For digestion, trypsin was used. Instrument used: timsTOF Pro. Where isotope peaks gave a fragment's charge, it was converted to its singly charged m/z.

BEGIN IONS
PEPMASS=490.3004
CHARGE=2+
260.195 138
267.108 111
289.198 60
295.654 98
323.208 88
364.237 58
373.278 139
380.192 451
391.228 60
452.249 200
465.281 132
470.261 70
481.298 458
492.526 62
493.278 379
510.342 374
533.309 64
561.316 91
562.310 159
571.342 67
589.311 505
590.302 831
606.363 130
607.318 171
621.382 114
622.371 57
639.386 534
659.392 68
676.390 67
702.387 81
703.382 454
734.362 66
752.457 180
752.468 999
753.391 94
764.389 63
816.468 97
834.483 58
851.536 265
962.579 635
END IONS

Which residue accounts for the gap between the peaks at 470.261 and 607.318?
Spacing 137.057 -> histidine (H), residue mass 137.059.

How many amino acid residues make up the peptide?
It has 8 residues.

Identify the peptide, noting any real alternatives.
QVLEHLLK (prob. 0.99)

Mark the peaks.
260.20 = y2 | 267.11 = int. EH | 295.65 = b5-17^2+ | 323.21 = b3-18 | 364.24 = int. HLL | 373.28 = y3 | 380.19 = int. LEH | 452.25 = b4-18 | 470.26 = b4 | 481.30 = p-18^2+ | 493.28 = int. LEHL | 510.34 = y4 | 589.31 = b5-18 | 590.30 = b5-17 | 607.32 = b5 | 621.38 = y5-18 | 639.39 = y5 | 702.39 = b6-18 | 703.38 = b6-17 | 752.47 = y6 | 816.47 = b7-17 | 851.54 = y7

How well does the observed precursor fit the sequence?
By calculation the m/z is 490.3004, which means an error of 0.0 ppm.

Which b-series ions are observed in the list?
b4 and b5.

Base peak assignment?
m/z 752.468 is due to y6, that is, the last 6 residues (LEHLLK), charge 1+.